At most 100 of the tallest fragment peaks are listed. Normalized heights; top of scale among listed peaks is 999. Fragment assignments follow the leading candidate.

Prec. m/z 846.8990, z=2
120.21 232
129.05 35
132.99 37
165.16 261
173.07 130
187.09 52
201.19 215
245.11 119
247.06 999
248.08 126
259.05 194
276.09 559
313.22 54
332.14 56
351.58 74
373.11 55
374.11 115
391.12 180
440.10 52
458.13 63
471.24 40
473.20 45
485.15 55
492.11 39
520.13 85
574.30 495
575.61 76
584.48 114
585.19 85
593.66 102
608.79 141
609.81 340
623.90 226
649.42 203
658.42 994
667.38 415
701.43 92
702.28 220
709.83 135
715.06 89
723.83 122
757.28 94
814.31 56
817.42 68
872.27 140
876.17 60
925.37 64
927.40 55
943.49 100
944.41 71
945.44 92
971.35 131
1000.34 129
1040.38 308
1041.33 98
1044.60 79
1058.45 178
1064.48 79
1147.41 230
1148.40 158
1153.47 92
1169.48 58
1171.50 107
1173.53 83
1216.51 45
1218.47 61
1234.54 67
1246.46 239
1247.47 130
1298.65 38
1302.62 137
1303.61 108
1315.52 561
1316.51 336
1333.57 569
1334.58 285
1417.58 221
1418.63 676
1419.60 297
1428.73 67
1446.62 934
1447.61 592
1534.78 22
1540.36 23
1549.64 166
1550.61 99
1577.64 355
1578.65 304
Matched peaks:
247.06	y2
817.42	y7
945.44	y8
473.20	y8^2+
1044.60	y9
1173.53	y10
1302.62	y11
1417.58	y12
276.09	b2
391.12	b3
520.13	b4
876.17	b7
1147.41	b9
574.30	b9^2+
1246.46	b10
623.90	b10^2+
1333.57	b11
667.38	b11^2+
1446.62	b12
723.83	b12^2+
1577.64	b13
927.40	y8-H2O
259.05	b2-NH3
373.11	b3-H2O
374.11	b3-NH3
1315.52	b11-H2O
1428.73	b12-H2O
492.11	a4
1218.47	a10
1549.64	a13
1148.40	b9 isotope
1247.47	b10 isotope
1303.61	y11 isotope
1316.51	b11-H2O isotope
1334.58	b11 isotope
1447.61	b12 isotope
1578.65	b13 isotope
Interpretation: FQDEEVQRDVSIMP
P(correct): 99%
Mods: none
Elemental formula: C72H113N19O26S
Calculated mass: 1691.7825 Da
Error: +0.6 ppm
Share of listed intensity explained: 57%
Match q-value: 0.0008
Specificity: one end was not made by the enzyme
Order taken from the database: F1-Q2, R8-D9

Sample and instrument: The digestion used trypsin. Mass spectrometer Orbitrap Fusion, fragmentation HCD. Fragment masses are of low resolution, good to about 0.5 m/z.